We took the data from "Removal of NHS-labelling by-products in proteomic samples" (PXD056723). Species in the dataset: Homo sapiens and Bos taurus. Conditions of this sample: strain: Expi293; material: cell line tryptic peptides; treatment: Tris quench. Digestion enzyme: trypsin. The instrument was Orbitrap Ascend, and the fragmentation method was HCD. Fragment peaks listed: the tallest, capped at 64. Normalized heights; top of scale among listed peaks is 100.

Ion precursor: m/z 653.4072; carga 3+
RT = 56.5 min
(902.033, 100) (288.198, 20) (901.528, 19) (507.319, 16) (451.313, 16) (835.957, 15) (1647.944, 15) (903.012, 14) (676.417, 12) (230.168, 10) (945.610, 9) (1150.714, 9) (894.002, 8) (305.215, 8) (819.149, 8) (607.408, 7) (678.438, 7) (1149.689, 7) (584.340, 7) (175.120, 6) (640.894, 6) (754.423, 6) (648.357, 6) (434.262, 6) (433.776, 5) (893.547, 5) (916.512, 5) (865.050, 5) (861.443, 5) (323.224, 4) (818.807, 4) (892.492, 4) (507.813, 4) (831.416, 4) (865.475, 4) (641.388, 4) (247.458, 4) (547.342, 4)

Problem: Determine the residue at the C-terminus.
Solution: Lysine, K.

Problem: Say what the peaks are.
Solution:
451.31  y1
607.41  y3
678.44  y4
945.61  y7
433.78  b2 2+
507.32  b3 2+
640.89  b6 2+
676.42  b7 2+
1149.69  b5-H2O
305.22  intact tag

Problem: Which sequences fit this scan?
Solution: (+304.21)-K(+304.21)EFPGLAGVK(+304.21)
Reliability: secure, 99%

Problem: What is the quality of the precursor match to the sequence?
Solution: Expected m/z 653.4133; deviation -9.4 ppm.

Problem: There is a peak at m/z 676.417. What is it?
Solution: m/z 676.417 is assigned as b7 2+, that is, the first 7 residues (KEFPGLA), charge 2+.

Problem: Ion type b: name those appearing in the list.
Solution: b2, b3, b6 and b7.